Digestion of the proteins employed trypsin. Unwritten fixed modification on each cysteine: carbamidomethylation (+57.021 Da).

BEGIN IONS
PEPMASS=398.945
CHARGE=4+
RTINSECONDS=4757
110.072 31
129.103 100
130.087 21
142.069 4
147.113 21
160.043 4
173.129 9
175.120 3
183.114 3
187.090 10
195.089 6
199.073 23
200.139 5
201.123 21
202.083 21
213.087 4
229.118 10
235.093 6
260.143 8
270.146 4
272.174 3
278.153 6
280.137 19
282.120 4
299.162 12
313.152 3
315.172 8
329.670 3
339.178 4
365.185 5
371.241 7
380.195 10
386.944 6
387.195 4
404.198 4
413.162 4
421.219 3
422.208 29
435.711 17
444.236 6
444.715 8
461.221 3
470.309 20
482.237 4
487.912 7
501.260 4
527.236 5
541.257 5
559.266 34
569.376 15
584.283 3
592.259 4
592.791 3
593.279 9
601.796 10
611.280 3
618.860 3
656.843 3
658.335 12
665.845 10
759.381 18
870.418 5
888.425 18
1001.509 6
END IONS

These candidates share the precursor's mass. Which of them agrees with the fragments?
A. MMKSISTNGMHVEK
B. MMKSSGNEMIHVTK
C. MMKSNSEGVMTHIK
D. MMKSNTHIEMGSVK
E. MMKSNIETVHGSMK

It is E, MMKSNIETVHGSMK.

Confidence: confident, 99%
Assignments:
147.113	y1
278.153	y2
365.185	y3
422.208	y4
559.266	y5
280.137	y5++
658.335	y6
329.670	y6++
759.381	y7
380.195	y7++
888.425	y8
444.715	y8++
1001.509	y9
501.260	y9++
601.796	y11++
665.845	y12++
444.236	y12+++
487.912	y13+++
592.259	b5
129.103	y1-H2O
130.087	y1-NH3
260.143	y2-H2O
404.198	y4-H2O
541.257	y5-H2O
870.418	y8-H2O
435.711	y8-H2O++
592.791	y11-H2O++
593.279	y11-NH3++
656.843	y12-H2O++
235.093	a2
173.129	TV-CO internal
183.114	TV-H2O internal
195.089	HG internal
201.123	TV internal
202.083	SN internal
282.120	HGS internal
413.162	HGSM internal
461.221	MKSN internal
110.072	imm. H